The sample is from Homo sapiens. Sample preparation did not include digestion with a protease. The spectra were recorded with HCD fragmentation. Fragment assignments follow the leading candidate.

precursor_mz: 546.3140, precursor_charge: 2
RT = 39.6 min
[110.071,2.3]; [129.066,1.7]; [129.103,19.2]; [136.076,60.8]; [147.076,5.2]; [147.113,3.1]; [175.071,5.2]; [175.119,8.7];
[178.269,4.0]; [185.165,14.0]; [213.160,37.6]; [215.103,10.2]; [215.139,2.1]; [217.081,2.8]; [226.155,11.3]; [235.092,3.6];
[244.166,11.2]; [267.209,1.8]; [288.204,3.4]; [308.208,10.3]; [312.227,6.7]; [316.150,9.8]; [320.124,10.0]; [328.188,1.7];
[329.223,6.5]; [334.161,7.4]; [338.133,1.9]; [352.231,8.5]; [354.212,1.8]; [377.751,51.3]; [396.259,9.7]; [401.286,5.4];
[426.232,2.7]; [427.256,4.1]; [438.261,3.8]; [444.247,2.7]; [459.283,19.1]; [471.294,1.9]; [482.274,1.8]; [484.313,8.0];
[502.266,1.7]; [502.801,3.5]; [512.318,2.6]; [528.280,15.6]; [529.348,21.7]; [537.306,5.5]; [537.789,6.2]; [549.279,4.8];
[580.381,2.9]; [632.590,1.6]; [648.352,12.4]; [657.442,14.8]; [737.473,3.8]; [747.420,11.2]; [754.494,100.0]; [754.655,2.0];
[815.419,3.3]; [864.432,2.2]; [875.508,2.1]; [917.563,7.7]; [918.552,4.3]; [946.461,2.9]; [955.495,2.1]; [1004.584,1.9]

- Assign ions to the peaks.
  y1: 175.119
y2: 288.204
y3: 401.286
y4: 529.348
y5: 657.442
y5^2+: 329.223
y6: 754.494
y6^2+: 377.751
y7: 917.563
y7^2+: 459.283
y8: 1004.584
y8^2+: 502.801
b2: 175.071
b3: 338.133
y4-17: 512.318
y6-17: 737.473
b3-18: 320.124
a2: 147.076
prec-18^2+: 537.306
internal-PK: 226.155
internal-PKQ: 354.212
internal-PKQIL: 580.381
imm Y: 136.076

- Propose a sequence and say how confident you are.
  1. SSYPKQILR (0.99)
Probably co-isolated: DTKVVSMVGR (2+), giving b2 217.081, b4 444.247, y5 549.279, y6 648.352, y7 747.420, y8 875.508